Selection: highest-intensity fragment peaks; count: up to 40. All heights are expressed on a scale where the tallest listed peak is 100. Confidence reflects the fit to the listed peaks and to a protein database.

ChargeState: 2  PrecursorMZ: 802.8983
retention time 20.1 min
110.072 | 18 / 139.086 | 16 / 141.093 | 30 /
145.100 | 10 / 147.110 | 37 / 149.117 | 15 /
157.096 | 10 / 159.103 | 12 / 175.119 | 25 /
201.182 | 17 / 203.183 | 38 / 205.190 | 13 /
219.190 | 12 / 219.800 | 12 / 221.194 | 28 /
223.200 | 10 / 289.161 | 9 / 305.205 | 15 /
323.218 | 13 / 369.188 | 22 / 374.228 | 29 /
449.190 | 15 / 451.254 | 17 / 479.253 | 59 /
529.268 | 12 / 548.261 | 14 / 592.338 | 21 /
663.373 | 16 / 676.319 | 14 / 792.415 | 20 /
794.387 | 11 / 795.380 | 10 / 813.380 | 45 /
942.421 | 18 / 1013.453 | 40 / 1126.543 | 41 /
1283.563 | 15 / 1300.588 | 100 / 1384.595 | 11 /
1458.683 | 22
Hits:
- [iTRAQ8plex]-C[Propionamide]IAEHQVC[Carbamidomethyl]NR | 0.90
PTMs: an iTRAQ 8-plex tag on the N-terminus, propionamide on C1 and carbamidomethylation on C8 | Chemical formula: C58[13C]7H109N22[15N]O20S2 | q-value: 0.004 | Precursor neutral mass: 1603.782 Da
Fragment ions: 110.072 -> imm(H) | 175.119 -> y1 | 289.161 -> y2 | 449.190 -> y3 | 479.253 -> b1 | 529.268 -> b6++ | 548.261 -> y4 | 592.338 -> b2 | 663.373 -> b3 | 676.319 -> y5 | 792.415 -> b4 | 794.387 -> p-NH3++ | 813.380 -> y6 | 942.421 -> y7 | 1013.453 -> y8 | 1126.543 -> y9

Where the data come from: Source organism: Penaeus vannamei. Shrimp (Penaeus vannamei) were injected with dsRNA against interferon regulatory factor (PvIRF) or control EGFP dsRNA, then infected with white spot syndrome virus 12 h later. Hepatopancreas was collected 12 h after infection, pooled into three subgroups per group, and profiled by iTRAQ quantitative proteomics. Sample details: material: hepatopancreas; treatment: white spot syndrome virus infection; time: 12 h post infection. The protease used was trypsin. The instrument used was Q Exactive HF.